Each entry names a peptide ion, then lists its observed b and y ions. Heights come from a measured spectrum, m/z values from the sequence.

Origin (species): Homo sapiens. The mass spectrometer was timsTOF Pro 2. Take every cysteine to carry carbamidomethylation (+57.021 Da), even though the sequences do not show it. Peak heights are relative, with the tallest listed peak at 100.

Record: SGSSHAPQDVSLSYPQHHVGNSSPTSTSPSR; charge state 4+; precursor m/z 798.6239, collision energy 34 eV
• 359.204 25.1 y3
• 416.712 100.0 y8++
• 434.183 27.4 b9++
• 446.236 5.7 y4
• 456.184 28.0 b5
• 460.228 33.2 y9++
• 483.717 37.1 b10++
• 527.221 14.9 b6
• 527.233 34.3 b11++
• 547.283 28.0 y5
• 583.775 61.1 b12++
• 624.274 23.4 b7
• 627.291 7.4 b13++
• 634.315 22.9 y6
• 707.339 26.9 y14++
• 708.823 35.4 b14++
• 735.363 13.1 y7
• 752.332 21.7 b8
• 832.416 26.3 y8
• 839.898 29.2 y16++
• 867.359 6.3 b9
• 888.425 25.7 y17++
• 889.908 12.0 b17++
• 969.956 24.6 y18++
• 1013.472 24.0 y19++
• 1070.014 12.6 y20++
• 1093.504 20.6 b21++
• 1113.530 14.3 y21++
• 1177.544 6.3 y12
• 1416.639 20.6 b14

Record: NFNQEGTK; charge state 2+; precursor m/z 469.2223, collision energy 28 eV
• 248.160 55.9 y2
• 262.119 48.5 b2
• 305.182 86.8 y3
• 376.162 100.0 b3
• 434.225 60.3 y4
• 562.283 61.8 y5
• 676.326 75.0 y6
• 823.394 38.2 y7

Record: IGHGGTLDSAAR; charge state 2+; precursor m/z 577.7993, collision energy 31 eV
• 308.172 62.6 b3
• 317.193 26.6 y3
• 365.193 38.8 b4
• 404.225 96.4 y4
• 422.215 17.3 b5
• 519.252 39.6 y5
• 523.262 33.8 b6
• 632.336 39.6 y6
• 636.346 28.8 b7
• 733.384 7.2 y7
• 751.373 7.9 b8
• 790.405 43.2 y8
• 847.427 100.0 y9
• 909.442 18.7 b10
• 984.486 7.2 y10

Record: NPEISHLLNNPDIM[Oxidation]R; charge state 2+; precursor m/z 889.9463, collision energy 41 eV
• 341.146 42.6 b3
• 435.238 65.6 y3
• 454.230 39.4 b4
• 541.262 100.0 b5
• 647.318 18.0 y5
• 678.321 73.8 b6
• 761.361 59.0 y6
• 791.405 16.4 b7
• 875.404 21.3 y7
• 904.489 52.4 b8
• 988.488 16.4 y8
• 1018.532 18.0 b9
• 1101.572 16.4 y9
• 1132.575 41.0 b10
• 1344.654 22.9 b12

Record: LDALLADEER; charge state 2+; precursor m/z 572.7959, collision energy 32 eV
• 229.118 59.8 b2
• 300.155 74.6 b3
• 304.162 9.4 y2
• 413.239 20.5 b4
• 433.204 32.6 y3
• 526.324 24.1 b5
• 548.231 42.8 y4
• 619.268 65.6 y5
• 732.352 100.0 y6
• 845.436 26.8 y7
• 916.473 18.8 y8
• 1031.500 23.2 y9

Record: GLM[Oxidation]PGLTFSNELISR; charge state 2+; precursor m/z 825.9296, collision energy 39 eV
• 262.151 100.0 y2
• 318.148 85.9 b3
• 375.235 70.3 y3
• 415.201 68.8 b4
• 472.222 71.9 b5
• 585.307 15.6 b6
• 617.362 34.4 y5
• 686.354 15.6 b7
• 818.437 37.5 y7
• 965.505 42.2 y8
• 1034.498 57.8 b10
• 1066.553 65.6 y9
• 1333.711 31.2 y12

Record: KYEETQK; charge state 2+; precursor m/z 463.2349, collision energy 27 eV
• 292.166 33.7 b2
• 376.219 57.0 y3
• 421.208 46.5 b3
• 505.262 100.0 y4
• 550.251 41.9 b4
• 634.304 73.2 y5
• 651.298 81.4 b5
• 779.357 51.2 b6
• 797.368 47.7 y6

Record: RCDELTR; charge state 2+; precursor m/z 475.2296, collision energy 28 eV
• 276.167 55.6 y2
• 317.139 33.3 b2
• 389.251 47.6 y3
• 432.166 100.0 b3
• 518.293 92.0 y4
• 561.209 79.3 b4
• 633.320 46.0 y5
• 674.293 7.9 b5
• 775.340 19.0 b6
• 793.351 70.7 y6

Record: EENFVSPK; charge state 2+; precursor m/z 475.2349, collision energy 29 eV
• 244.166 30.9 y2
• 259.092 2.5 b2
• 331.198 100.0 y3
• 373.135 17.1 b3
• 430.266 52.4 y4
• 520.204 11.3 b4
• 577.334 32.6 y5
• 691.377 62.9 y6
• 820.420 2.1 y7

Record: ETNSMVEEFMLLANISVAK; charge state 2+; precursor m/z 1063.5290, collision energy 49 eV
• 218.150 19.6 y2
• 563.213 100.0 b5
• 631.377 43.1 y6
• 662.281 43.1 b6
• 702.414 51.0 y7
• 815.499 66.7 y8
• 920.367 19.6 b8
• 1059.623 43.1 y10

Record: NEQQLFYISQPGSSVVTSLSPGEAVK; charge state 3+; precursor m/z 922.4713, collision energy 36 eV
• 500.210 27.1 b4
• 600.335 100.0 y6
• 613.294 45.9 b5
• 687.367 50.6 y7
• 757.907 54.1 y16++
• 760.362 57.7 b6
• 887.483 12.9 y9
• 921.994 41.2 y19++
• 923.426 45.9 b7
• 988.531 30.6 y10
• 1077.060 55.3 y21++
• 1123.542 45.9 b9
• 1251.600 12.9 b10

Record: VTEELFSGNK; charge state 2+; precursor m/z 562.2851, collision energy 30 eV
• 201.123 12.1 b2
• 261.156 12.1 y2
• 318.177 34.3 y3
• 330.166 13.0 b3
• 405.209 100.0 y4
• 459.209 24.2 b4
• 552.278 62.3 y5
• 572.293 10.6 b5
• 665.362 64.3 y6
• 719.361 17.4 b6
• 794.404 99.0 y7
• 806.393 77.3 b7
• 863.415 13.0 b8
• 923.447 51.2 y8
• 1024.495 33.8 y9